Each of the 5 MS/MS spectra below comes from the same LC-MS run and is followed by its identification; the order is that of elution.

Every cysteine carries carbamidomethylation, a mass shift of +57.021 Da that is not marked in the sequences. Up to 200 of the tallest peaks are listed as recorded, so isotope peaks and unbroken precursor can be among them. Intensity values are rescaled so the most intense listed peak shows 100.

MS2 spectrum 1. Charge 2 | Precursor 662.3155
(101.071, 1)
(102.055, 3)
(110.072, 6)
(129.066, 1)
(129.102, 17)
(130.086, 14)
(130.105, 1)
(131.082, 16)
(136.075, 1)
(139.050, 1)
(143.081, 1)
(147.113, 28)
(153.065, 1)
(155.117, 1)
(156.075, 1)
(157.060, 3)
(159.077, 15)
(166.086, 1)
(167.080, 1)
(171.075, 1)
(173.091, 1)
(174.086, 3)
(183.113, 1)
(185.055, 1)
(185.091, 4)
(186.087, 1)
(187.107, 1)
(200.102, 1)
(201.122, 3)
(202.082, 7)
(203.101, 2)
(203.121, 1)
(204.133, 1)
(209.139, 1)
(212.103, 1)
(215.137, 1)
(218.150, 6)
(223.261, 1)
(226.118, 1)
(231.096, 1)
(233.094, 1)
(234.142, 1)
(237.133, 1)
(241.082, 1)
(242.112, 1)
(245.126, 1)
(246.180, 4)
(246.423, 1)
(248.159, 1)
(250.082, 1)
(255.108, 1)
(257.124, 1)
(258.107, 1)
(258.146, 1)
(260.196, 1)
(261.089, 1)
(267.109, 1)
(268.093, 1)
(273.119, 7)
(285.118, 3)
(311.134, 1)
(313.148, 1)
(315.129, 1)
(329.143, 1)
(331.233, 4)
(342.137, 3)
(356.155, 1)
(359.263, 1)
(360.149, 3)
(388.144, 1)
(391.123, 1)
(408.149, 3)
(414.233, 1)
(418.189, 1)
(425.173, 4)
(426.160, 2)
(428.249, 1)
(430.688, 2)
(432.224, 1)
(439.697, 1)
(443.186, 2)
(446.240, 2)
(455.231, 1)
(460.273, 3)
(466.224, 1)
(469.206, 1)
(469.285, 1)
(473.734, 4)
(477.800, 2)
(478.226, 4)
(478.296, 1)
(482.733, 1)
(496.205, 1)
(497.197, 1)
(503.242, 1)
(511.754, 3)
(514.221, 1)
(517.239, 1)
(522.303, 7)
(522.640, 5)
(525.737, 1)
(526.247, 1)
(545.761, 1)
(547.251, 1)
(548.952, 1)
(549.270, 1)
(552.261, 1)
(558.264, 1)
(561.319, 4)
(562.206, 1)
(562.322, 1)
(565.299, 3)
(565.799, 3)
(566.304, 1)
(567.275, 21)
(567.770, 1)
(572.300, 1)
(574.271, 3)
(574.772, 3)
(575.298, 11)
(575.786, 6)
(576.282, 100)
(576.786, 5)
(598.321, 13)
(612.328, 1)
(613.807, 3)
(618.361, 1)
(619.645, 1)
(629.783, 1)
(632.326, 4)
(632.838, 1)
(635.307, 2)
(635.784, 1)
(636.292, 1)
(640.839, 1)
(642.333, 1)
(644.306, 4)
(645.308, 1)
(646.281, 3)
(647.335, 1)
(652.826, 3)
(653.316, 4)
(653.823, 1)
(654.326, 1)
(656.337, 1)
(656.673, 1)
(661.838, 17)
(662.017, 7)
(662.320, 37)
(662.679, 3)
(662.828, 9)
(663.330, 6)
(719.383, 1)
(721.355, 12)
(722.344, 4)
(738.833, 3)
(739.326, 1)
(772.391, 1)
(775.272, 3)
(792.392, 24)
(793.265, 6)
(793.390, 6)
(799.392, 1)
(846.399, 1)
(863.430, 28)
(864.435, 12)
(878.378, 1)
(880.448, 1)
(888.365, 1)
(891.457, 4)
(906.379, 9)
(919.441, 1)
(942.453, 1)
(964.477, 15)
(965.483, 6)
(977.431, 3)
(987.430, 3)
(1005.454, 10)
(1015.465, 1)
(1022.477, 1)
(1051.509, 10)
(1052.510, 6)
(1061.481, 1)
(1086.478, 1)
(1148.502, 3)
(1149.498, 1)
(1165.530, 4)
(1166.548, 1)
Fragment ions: 147.113 y1, 218.150 y2, 331.233 y3, 460.273 y4, 561.319 y5, 721.355 y6, 792.392 y7, 863.430 y8, 964.477 y9, 1051.509 y10, 159.077 b2, 273.119 b3, 360.149 b4, 129.102 y1-H2O, 130.086 y1-NH3, 201.122 y2-NH3, 846.399 y8-NH3, 473.734 y9-H2O++, 574.271 y11-H2O++, 574.772 y11-NH3++, 255.108 b3-H2O, 342.137 b4-H2O, 443.186 b5-H2O, 514.221 b6-H2O, 131.082 a2, 245.126 a3, 102.055 imm. E, 130.105 y1-H2O iso1, 562.322 y5 iso1, 793.390 y7 iso1, 864.435 y8 iso1, 965.483 y9 iso1, 1052.510 y10 iso1
Call: SANSTAACTELAK
Estimated confidence: 0.99

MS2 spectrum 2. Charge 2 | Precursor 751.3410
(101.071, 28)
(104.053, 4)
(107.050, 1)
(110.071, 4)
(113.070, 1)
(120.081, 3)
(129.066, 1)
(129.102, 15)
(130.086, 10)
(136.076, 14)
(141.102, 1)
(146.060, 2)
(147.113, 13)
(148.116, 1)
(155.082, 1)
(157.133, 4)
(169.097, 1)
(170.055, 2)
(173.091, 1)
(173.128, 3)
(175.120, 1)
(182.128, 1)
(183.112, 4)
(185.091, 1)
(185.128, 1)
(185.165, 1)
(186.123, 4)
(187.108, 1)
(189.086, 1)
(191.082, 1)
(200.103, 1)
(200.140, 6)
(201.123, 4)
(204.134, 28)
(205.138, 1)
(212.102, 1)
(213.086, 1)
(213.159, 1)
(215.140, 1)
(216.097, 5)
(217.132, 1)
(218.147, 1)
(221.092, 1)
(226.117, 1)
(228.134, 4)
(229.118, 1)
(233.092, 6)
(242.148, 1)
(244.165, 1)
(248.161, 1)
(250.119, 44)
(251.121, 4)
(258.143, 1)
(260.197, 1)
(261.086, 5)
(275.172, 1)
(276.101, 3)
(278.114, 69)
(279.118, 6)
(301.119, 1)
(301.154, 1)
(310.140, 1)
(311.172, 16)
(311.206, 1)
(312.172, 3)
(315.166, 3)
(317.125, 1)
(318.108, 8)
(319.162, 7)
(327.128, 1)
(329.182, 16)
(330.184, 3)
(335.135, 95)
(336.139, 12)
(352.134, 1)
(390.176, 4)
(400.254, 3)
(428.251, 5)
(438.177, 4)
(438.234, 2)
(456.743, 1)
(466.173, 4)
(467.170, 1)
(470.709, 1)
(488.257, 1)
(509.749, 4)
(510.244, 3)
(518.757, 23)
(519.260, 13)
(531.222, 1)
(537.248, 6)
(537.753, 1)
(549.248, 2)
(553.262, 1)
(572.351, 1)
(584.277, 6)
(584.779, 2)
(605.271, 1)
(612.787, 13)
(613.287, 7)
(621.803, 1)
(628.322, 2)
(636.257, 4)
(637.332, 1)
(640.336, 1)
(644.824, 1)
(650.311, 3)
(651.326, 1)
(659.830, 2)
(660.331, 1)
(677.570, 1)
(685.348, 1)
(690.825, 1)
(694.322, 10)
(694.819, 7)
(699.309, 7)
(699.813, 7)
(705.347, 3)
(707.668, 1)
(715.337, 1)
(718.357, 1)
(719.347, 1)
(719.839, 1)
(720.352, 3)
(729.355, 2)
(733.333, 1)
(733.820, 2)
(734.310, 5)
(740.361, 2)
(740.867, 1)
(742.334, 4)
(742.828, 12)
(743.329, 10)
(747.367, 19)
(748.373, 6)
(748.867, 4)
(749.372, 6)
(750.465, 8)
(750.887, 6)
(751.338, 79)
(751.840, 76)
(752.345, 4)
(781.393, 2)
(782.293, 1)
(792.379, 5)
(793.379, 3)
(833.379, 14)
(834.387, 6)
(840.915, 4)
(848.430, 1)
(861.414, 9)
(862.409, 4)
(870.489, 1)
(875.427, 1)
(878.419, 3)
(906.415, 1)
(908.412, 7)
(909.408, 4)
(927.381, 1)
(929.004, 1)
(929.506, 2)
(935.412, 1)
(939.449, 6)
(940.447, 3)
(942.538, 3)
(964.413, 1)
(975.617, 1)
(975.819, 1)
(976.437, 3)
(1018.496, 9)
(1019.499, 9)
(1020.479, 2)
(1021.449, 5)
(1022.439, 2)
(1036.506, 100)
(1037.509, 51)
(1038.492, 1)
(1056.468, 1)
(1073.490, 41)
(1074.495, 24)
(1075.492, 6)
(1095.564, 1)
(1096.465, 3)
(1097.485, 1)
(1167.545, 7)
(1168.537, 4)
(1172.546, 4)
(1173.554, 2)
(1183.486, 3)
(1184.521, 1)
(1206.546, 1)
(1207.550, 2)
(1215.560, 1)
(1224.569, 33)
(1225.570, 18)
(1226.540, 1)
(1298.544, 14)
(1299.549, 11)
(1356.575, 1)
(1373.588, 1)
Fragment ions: 147.113 y1, 204.134 y2, 319.162 y3, 549.248 y5, 705.347 y6, 792.379 y7, 939.449 y8, 1036.506 y9, 518.757 y9++, 1167.545 y10, 584.277 y10++, 1224.569 y11, 612.787 y11++, 694.322 y12++, 278.114 b2, 335.135 b3, 466.173 b4, 1298.544 b11, 129.102 y1-H2O, 130.086 y1-NH3, 186.123 y2-H2O, 187.108 y2-NH3, 301.154 y3-H2O, 1018.496 y9-H2O, 509.749 y9-H2O++, 510.244 y9-NH3++, 1207.550 y11-NH3, 261.086 b2-NH3, 317.125 b3-H2O, 318.108 b3-NH3, 935.412 b8-H2O, 250.119 a2, 438.177 a4, 742.334 p-H2O++, 742.828 p-NH3++, 751.338 p++, 221.092 int(YG), 352.134 int(YGM), 718.357 int(PFSRTE), 104.053 imm. M, 120.081 imm. F, 136.076 imm. Y, 148.116 y1 iso1, 205.138 y2 iso1, 251.121 a2 iso1, 279.118 b2 iso1, 336.139 b3 iso1, 519.260 y9++ iso1, 584.779 y10++ iso1, 613.287 y11++ iso1, 694.819 y12++ iso1, 743.329 p-NH3++ iso1, 751.840 p++ iso1, 752.345 p++ iso2, 793.379 y7 iso1, 940.447 y8 iso1, 1019.499 y9-H2O iso1, 1037.509 y9 iso1, 1225.570 y11 iso1, 1299.549 b11 iso1
Call: NYGMPFSRTEDGK
Estimated confidence: 0.99

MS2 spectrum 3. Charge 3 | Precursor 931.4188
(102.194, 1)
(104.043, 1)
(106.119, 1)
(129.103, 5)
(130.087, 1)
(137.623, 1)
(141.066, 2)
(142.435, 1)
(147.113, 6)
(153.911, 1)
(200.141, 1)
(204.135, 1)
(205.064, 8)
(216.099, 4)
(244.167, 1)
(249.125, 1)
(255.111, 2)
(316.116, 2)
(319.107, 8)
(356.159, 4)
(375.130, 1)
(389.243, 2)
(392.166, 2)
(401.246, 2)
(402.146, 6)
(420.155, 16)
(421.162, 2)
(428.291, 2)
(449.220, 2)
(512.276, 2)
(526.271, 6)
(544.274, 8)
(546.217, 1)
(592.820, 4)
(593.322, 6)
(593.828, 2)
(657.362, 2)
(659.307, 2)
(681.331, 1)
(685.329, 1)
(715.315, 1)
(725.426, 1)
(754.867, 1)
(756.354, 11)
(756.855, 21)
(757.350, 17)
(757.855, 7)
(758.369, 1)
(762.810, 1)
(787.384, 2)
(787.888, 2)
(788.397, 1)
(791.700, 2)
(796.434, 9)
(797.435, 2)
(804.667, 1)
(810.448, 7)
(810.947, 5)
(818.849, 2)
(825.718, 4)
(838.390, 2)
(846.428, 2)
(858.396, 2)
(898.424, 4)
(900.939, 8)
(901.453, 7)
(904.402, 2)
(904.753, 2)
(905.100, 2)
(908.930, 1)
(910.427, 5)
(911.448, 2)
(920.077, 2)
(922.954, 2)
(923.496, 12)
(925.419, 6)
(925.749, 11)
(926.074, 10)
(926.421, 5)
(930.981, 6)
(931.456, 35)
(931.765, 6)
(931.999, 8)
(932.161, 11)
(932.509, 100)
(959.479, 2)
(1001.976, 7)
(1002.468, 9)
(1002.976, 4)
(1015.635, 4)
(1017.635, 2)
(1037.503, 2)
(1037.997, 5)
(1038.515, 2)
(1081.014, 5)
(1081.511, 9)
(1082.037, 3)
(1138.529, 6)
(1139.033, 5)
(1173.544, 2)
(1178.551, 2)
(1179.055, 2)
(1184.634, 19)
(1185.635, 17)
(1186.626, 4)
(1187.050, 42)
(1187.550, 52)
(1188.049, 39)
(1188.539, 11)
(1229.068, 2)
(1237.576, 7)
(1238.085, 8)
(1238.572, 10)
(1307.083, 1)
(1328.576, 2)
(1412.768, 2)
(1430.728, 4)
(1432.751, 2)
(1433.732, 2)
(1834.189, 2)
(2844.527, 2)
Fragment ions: 512.276 y5, 796.434 y8, 911.448 y9, 685.329 y13++, 787.384 y15++, 900.939 y17++, 1001.976 y19++, 1037.503 y20++, 1081.014 y21++, 1138.529 y22++, 1187.050 y23++, 1237.576 y24++, 205.064 b2, 319.107 b3, 420.155 b4, 1178.551 y23-NH3++, 1229.068 y24-NH3++, 141.066 b2-CH4SO, 255.111 b3-CH4SO, 356.159 b4-CH4SO, 402.146 b4-H2O, 925.419 p-H2O+++, 421.162 b4 iso1, 787.888 y15++ iso1, 788.397 y15++ iso2, 797.435 y8 iso1, 925.749 p-H2O+++ iso1, 1037.997 y20++ iso1, 1081.511 y21++ iso1, 1139.033 y22++ iso1, 1179.055 y23-NH3++ iso1, 1187.550 y23++ iso1, 1188.049 y23++ iso2, 1238.085 y24++ iso1
Call: M[Oxidation]GNTPDSASDNLGFRCAADAGRPPGEL
Estimated confidence: 0.99

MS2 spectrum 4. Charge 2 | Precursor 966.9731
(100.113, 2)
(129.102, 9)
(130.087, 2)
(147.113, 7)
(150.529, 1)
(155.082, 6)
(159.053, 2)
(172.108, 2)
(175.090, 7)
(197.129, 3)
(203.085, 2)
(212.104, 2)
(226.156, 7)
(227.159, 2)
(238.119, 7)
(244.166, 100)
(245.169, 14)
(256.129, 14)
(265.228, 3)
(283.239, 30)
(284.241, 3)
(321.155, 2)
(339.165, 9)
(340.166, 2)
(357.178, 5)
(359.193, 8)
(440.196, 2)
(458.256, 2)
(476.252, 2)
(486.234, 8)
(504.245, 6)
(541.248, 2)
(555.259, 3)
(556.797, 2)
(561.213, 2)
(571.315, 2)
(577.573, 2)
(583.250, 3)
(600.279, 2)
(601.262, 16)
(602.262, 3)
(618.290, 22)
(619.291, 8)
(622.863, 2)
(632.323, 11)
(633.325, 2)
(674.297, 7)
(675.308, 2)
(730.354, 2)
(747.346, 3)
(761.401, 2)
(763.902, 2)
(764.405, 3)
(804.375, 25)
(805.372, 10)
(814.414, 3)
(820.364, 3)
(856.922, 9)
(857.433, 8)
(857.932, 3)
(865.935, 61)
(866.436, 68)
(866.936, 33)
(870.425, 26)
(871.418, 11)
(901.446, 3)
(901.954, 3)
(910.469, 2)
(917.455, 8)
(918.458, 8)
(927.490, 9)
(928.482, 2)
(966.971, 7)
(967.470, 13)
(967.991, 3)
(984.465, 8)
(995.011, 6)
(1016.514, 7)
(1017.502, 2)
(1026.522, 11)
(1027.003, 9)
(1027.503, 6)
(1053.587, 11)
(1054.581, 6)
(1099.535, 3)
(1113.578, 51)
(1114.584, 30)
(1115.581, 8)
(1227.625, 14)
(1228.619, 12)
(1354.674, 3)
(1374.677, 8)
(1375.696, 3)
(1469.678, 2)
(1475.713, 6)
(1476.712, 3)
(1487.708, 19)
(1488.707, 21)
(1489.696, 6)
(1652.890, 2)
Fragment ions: 147.113 y1, 244.166 y2, 359.193 y3, 458.256 y4, 632.323 y6, 747.346 y7, 804.375 y8, 917.455 y9, 1016.514 y10, 1113.578 y11, 1227.625 y12, 1374.677 y13, 1475.713 y14, 865.935 y17++, 901.446 y18++, 203.085 b2, 820.364 b8, 129.102 y1-H2O, 130.087 y1-NH3, 226.156 y2-H2O, 856.922 y17-H2O++, 440.196 b5-H2O, 541.248 b6-H2O, 175.090 a2, 966.971 p++, 155.082 int(PG), 197.129 int(PV), 212.104 int(NP), 238.119 int(PGT-H2O), 256.129 int(PGT), 357.178 int(PGTT), 504.245 int(PGTTF), 618.290 int(PGTTFN), 227.159 y2-H2O iso1, 245.169 y2 iso1, 619.291 int(PGTTFN) iso1, 633.325 y6 iso1, 805.372 y8 iso1, 866.436 y17++ iso1, 866.936 y17++ iso2, 901.954 y18++ iso1, 918.458 y9 iso1, 967.470 p++ iso1, 1114.584 y11 iso1, 1115.581 y11 iso2, 1228.619 y12 iso1, 1476.712 y14 iso1
Call: MAPGTTFNPVIGDSSVDPK
Estimated confidence: 0.99

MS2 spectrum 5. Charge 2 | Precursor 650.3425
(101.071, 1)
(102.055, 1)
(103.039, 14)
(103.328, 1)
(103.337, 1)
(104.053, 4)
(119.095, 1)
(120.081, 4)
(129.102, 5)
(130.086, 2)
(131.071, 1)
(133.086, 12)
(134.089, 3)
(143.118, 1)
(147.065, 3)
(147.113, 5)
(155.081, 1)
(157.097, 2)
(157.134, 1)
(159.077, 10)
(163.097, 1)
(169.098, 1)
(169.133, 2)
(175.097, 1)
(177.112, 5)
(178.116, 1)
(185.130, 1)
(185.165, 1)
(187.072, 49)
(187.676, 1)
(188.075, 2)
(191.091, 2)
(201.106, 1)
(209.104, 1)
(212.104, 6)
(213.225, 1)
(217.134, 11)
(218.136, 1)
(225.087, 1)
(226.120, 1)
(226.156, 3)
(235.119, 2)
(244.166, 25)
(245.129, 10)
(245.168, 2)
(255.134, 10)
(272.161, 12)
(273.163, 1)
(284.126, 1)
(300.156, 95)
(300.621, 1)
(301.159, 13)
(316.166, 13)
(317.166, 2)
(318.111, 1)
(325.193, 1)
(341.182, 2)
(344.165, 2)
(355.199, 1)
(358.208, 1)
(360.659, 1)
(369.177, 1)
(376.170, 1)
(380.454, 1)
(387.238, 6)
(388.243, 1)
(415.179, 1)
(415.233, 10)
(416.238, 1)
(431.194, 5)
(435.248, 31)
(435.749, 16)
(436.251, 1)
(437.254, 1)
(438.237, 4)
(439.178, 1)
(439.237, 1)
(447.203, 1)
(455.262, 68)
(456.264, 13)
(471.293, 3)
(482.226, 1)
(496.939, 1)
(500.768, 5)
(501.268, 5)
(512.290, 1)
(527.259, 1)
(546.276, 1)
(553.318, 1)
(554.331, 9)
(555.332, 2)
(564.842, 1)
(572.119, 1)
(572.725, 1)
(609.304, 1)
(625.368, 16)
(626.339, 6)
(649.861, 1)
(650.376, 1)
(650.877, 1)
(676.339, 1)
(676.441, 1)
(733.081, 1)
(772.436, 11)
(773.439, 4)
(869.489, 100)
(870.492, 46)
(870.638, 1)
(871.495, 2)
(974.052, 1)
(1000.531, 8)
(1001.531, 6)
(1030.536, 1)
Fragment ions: 147.113 y1, 244.166 y2, 358.208 y3, 455.262 y4, 554.331 y5, 625.368 y6, 772.436 y7, 869.489 y8, 435.248 y8++, 1000.531 y9, 500.768 y9++, 187.072 b2, 300.156 b3, 431.194 b4, 129.102 y1-H2O, 130.086 y1-NH3, 226.156 y2-H2O, 341.182 y3-NH3, 437.254 y4-H2O, 438.237 y4-NH3, 159.077 a2, 272.161 a3, 157.134 int(AL-CO), 185.130 int(AL), 212.104 int(PN), 217.134 int(PF-CO), 245.129 int(PF), 316.166 int(PFA), 376.170 int(MPF), 415.233 int(PFAV), 447.203 int(MPFA), 512.290 int(PFAVP), 104.053 imm. M, 120.081 imm. F, 188.075 b2 iso1, 218.136 int(PF-CO) iso1, 245.168 y2 iso1, 273.163 a3 iso1, 301.159 b3 iso1, 416.238 int(PFAV) iso1, 435.749 y8++ iso1, 436.251 y8++ iso2, 439.237 y4-NH3 iso1, 456.264 y4 iso1, 501.268 y9++ iso1, 555.332 y5 iso1, 773.439 y7 iso1, 870.492 y8 iso1, 871.495 y8 iso2, 1001.531 y9 iso1
Call: DALMPFAVPNPK
Estimated confidence: 0.99

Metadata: Sample species: Homo sapiens. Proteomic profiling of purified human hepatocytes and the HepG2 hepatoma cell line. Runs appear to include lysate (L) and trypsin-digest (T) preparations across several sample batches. The sample: method: Q Exactive, LC-MS/MS. MS2 fragmentation method: HCD.